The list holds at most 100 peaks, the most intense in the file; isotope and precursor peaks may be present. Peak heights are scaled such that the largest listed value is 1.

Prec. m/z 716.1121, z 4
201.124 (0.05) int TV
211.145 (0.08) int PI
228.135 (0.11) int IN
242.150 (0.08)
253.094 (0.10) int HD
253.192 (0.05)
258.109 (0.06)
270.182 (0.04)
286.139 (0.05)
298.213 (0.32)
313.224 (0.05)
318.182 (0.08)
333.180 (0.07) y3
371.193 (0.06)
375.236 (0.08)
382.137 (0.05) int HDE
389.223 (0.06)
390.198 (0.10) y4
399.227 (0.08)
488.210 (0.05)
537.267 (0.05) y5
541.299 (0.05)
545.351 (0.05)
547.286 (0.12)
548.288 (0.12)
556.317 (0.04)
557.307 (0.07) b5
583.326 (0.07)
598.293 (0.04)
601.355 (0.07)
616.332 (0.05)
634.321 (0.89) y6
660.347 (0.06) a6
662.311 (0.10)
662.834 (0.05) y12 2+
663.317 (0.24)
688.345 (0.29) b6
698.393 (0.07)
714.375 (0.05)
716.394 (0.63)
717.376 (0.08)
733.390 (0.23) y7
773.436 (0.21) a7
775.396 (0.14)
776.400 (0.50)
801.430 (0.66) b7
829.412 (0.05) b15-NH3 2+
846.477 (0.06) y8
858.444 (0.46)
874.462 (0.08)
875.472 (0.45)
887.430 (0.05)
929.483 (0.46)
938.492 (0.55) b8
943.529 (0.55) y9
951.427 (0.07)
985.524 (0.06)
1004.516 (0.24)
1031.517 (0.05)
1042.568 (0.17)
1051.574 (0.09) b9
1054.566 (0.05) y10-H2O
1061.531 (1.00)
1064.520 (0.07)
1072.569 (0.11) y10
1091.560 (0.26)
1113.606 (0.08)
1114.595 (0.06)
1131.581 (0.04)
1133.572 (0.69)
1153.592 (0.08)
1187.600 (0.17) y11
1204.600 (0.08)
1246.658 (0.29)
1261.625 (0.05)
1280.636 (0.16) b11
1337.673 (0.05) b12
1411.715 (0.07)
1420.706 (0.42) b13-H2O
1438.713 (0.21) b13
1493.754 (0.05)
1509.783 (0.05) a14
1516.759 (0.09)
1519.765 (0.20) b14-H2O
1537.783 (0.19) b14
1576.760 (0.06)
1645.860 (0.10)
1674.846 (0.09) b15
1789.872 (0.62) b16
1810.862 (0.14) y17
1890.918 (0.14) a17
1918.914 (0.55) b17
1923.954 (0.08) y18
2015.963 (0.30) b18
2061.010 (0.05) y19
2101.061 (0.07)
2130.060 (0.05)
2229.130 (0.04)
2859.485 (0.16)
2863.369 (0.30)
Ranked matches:
* RIETGMIHINDGTVHDEPIVPFGGEK - 99%
PTMs: none; Molecular formula: C125H197N35O40S; Share of listed intensity explained: 46%; Bonds covered: 18 of 25; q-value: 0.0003; Species: Streptomyces rimosus

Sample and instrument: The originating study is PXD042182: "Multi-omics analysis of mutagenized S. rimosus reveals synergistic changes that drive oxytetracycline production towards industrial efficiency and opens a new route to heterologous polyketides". Organism of origin: Streptomyces rimosus subsp. rimosus. Multi-omics comparison of wild-type Streptomyces rimosus with a classical-mutagenesis oxytetracycline hyperproducer, and a derivative in which the oxytetracycline cluster was deleted, grown in mannitol minimal medium. Label-free proteomes were taken during the oxytetracycline production phase (24 h) in biological triplicates. The runs here are MaxQuant peak-list partitions that each contain spectra from all samples. Recorded for this sample: material: cells. Digestion was done with trypsin. MS/MS acquired on Q Exactive HF. These are deconvoluted peaks, so an ion of higher charge, the precursor included, can appear at its 1+ m/z.